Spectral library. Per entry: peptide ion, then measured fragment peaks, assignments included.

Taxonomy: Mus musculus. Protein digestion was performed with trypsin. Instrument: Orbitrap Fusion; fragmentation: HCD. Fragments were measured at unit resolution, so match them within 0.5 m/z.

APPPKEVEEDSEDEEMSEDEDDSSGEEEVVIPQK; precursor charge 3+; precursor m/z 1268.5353
129.1 2
141.1 5 a2
147.1 2 y1
169.1 5 b2
198.1 2
226.2 18
227.1 3
257.1 2
258.1 3 y2-NH3
259.1 3
275.1 3 y2
332.1 2
337.2 4
354.2 3 y3-H2O
372.2 100 y3
373.2 23 y3 M+1
374.2 4
485.4 24 y4
486.3 6 y4 M+1
487.3 1
576.2 2
584.4 8 y5
585.4 2 y5 M+1
683.5 4 y6
684.4 2 y6 M+1
712.5 3 b13^2+
719.4 2 b7
720.4 2
768.0 2
777.1 4
778.1 2
812.4 2 y7
823.9 2
841.6 8 b15^2+
842.5 3
848.4 3 b8
849.4 2
906.6 3
907.6 3
941.6 4 y8
950.7 3
978.6 3
989.1 3
1064.8 3
1072.7 3 b19^2+
1085.4 6
1086.3 4
1092.6 4 b10
1093.5 4
1127.7 5 y10
1128.6 3 y10 M+1
1137.8 2
1171.6 2
1194.6 2
1214.6 5 y11
1220.6 2
1252.8 2
1263.3 2
1301.6 2 y12
1302.7 3
1308.6 2 b12
1309.6 2 b12 M+1
1337.9 2
1369.6 2
Estimated confidence: 0.99